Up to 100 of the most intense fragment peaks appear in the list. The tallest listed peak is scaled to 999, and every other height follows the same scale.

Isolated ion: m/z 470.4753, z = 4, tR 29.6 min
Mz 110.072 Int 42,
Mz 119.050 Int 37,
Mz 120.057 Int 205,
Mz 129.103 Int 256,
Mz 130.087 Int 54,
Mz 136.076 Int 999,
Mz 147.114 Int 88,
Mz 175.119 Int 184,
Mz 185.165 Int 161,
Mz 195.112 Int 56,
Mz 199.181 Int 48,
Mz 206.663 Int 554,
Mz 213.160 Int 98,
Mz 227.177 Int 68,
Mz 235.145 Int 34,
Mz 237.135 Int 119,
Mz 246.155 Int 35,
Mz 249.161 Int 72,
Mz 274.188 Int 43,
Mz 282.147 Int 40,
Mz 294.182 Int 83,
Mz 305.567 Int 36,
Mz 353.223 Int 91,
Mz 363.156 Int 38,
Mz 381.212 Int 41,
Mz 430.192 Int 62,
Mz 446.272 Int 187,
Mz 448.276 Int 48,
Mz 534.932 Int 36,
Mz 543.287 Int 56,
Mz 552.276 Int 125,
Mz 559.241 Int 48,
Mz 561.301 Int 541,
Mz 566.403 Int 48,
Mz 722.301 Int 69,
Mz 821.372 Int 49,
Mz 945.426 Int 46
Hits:
1. KEGDEYVIYTEGSNFK (confidence 99%)
Modifications: none | Monoisotopic mass: 1877.8683 Da | Error: +2.0 ppm | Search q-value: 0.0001 | Species: Pyrococcus furiosus | Residues whose order the peaks leave open: K1-D4, Y9-E11, G12-N14
Assignments: [(129.10, "y1-H2O"), (130.09, "y1-NH3"), (136.08, "Imm-Y"), (147.11, "y1"), (294.18, "y2"), (430.19, "b4"), (552.28, "y5"), (559.24, "b5"), (722.30, "b6"), (821.37, "b7"), (945.43, "y8")]

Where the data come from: The sample was prepared from Pyrococcus furiosus. Conditions of this sample: material: His-tag affinity eluate from cell lysate; genotype: His-tagged rpoD (RNA polymerase subunit D); treatment: pulldown bait: His-tagged RNA polymerase; time: 12 hours growth; medium: half-strength SME with yeast extract, peptone, pyruvate; setting: 95 °C, anaerobic. Proteins were cut into peptides with trypsin. Instrument of acquisition: Q Exactive HF.